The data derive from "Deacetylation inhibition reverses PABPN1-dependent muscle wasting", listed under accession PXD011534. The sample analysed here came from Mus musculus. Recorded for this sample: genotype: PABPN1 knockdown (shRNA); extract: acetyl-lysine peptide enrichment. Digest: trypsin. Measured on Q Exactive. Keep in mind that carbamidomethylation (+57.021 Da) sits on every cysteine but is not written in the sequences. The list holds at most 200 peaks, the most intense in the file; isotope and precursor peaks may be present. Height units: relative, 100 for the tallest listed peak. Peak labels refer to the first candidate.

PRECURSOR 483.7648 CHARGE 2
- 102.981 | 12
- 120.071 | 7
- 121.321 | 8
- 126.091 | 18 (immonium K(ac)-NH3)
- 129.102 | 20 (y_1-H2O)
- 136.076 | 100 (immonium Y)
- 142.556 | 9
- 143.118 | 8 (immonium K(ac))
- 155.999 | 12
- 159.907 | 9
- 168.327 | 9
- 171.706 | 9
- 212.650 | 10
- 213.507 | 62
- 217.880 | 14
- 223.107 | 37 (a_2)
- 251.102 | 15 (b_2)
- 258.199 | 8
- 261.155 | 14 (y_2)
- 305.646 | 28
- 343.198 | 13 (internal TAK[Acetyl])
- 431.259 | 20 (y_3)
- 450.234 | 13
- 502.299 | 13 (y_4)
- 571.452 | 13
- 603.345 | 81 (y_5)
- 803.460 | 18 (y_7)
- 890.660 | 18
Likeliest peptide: YSITAK[Acetyl]NK (confidence 99%)
Formula: C43H71N11O14
Backbone bonds with an ion: 6 of 7
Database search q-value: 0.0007